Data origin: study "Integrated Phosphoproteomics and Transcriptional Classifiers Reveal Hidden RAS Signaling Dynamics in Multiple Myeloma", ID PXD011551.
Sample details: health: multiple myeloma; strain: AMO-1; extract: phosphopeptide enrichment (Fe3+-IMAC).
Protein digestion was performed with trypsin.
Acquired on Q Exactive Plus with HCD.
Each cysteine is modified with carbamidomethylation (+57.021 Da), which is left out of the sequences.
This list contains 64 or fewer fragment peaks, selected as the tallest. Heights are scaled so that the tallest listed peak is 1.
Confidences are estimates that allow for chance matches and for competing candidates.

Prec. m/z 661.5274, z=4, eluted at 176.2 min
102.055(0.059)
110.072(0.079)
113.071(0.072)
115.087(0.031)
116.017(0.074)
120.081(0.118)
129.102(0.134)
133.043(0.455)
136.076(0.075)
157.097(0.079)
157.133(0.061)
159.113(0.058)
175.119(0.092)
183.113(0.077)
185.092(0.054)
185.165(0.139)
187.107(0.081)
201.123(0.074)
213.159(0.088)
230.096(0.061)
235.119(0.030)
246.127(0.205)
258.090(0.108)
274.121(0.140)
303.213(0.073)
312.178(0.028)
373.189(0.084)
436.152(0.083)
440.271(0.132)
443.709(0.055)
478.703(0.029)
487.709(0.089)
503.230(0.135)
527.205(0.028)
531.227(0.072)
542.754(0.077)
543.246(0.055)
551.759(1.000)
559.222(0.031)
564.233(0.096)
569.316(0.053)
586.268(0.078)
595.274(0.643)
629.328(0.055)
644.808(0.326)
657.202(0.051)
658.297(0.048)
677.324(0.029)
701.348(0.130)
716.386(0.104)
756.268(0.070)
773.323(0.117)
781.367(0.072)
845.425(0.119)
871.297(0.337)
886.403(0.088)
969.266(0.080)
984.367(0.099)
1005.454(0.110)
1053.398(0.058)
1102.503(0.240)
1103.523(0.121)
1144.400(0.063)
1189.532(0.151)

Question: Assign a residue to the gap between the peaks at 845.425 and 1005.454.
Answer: Measured gap 160.029 versus residue mass 160.031: a match to cysteine (C) with carbamidomethylation.

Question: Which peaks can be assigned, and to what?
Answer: 102.055 = immonium E, 110.072 = immonium H, 120.081 = immonium F, 129.102 = y1-H2O, 133.043 = immonium C(cam), 157.097 = int SP-CO, 159.113 = int VS-CO, 185.092 = int SP, 185.165 = int LV-CO, 187.107 = int VS, 213.159 = int LV, 230.096 = int PC-CO, 235.119 = int PH, 246.127 = int LC-CO, 258.090 = int PC, 274.121 = int LC, 303.213 = y2, 373.189 = int CLV, 436.152 = b8-H3PO4++, 440.271 = y3, 503.230 = y7++, 542.754 = y8-H2O++, 543.246 = y8-NH3++, 551.759 = y8++, 569.316 = y4, 586.268 = y9-H2O++, 595.274 = y9++, 644.808 = y10++, 657.202 = b6-H3PO4, 677.324 = int PHDVDL, 701.348 = y11++, 716.386 = y5, 756.268 = b7-H3PO4, 781.367 = y12++, 845.425 = y6, 871.297 = b8-H3PO4, 969.266 = b8, 1005.454 = y7, 1102.503 = y8, 1144.400 = b10-H3PO4, 1189.532 = y9

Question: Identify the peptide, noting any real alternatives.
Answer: S[Phospho]AS[Phospho]PHDVDLCLVSPCEFEHRK (firm)

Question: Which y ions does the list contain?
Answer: y2, y3, y4, y5, y6, y7, y8, y9, y10, y11 and y12.